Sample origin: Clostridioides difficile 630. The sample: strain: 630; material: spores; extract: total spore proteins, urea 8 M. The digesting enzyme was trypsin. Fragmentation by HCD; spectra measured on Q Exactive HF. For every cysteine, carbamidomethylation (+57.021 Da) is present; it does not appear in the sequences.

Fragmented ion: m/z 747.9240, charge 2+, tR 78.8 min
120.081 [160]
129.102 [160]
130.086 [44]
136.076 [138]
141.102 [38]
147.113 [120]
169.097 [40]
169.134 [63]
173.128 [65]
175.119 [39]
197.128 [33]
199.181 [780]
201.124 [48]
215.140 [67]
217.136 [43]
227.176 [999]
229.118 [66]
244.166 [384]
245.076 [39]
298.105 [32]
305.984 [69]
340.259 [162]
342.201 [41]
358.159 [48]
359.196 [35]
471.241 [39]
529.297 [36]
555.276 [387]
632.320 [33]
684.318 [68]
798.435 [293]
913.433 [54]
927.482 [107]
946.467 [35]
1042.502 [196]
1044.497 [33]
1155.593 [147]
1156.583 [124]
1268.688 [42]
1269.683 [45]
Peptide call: ILILDEPTAGLDPK
ID confidence: very strong, 99%
Runners-up: none in contention
Modified residues: none | Formula: C68H115N15O22 | Calculated mass: 1493.8341 Da | Share of listed intensity explained: 78% | Backbone bonds with an ion: 9 of 13 | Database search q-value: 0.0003 | Taxon: Clostridioides difficile | Measured neutral mass: 1493.833 Da | Stretches of unproven order: P7-A9, G10-L11
Ion assignments:
120.081 [160] = ?
129.102 [160] = y1-H2O
130.086 [44] = y1-NH3
136.076 [138] = ?
141.102 [38] = ?
147.113 [120] = y1
169.097 [40] = ?
169.134 [63] = ?
173.128 [65] = ?
175.119 [39] = ?
197.128 [33] = ?
199.181 [780] = a2
201.124 [48] = int(LD-CO)
215.140 [67] = ?
217.136 [43] = ?
227.176 [999] = b2
229.118 [66] = int(LD)
244.166 [384] = y2
245.076 [39] = int(DE)
298.105 [32] = ?
305.984 [69] = ?
340.259 [162] = b3
342.201 [41] = int(ILD)
358.159 [48] = int(LDE)
359.196 [35] = y3
471.241 [39] = ?
529.297 [36] = y5
555.276 [387] = int(PTAGLD)
632.320 [33] = ?
684.318 [68] = ?
798.435 [293] = y8
913.433 [54] = ?
927.482 [107] = y9
946.467 [35] = ?
1042.502 [196] = y10
1044.497 [33] = ?
1155.593 [147] = y11
1156.583 [124] = ?
1268.688 [42] = y12
1269.683 [45] = y12 iso1